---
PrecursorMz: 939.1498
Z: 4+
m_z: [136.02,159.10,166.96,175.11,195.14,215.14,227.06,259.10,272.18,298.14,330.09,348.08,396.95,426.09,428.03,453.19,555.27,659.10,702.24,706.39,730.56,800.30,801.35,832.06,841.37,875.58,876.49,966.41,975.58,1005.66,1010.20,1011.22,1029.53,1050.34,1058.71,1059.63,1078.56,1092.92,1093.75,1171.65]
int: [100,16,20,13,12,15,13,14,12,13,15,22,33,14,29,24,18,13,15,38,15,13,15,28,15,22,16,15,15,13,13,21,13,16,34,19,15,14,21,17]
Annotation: nothing assigned
ID: none found

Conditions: Species: Mus musculus. Spectra were acquired on Orbitrap Fusion Lumos. Fragments were measured at unit resolution, so match them within 0.5 m/z.